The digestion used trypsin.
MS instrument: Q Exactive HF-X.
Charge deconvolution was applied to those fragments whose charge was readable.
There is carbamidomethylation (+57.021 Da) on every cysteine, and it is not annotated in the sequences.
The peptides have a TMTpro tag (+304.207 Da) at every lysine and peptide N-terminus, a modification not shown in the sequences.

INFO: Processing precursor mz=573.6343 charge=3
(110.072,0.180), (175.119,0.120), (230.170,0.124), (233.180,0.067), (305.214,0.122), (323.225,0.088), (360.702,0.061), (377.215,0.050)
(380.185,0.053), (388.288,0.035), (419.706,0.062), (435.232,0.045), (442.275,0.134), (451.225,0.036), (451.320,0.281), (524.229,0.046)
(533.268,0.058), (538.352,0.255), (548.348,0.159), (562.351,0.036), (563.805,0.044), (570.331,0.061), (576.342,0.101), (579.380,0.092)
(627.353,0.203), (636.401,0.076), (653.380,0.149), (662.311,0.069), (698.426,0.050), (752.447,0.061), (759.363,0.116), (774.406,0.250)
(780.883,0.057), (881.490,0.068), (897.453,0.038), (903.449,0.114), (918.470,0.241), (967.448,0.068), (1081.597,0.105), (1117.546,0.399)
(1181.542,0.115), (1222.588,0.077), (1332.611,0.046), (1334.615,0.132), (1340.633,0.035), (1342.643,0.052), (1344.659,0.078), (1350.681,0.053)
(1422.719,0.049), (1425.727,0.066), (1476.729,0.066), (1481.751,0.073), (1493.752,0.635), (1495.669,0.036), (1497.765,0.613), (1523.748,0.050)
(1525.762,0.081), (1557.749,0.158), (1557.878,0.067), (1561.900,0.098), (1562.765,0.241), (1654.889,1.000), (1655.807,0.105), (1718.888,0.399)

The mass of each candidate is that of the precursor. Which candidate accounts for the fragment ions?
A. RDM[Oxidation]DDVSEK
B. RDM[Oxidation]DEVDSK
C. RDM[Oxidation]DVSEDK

(B)

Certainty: 99%
Peak annotations:
305.214	cleaved tag
419.706	b4++
451.320	y1
538.352	y2
548.348	a2
576.342	b2
653.380	y3
752.447	y4
774.406	b4-CH4SO
881.490	y5
903.449	b5-CH4SO
967.448	b5
1117.546	b7-CH4SO
1181.542	b7
1718.888	prec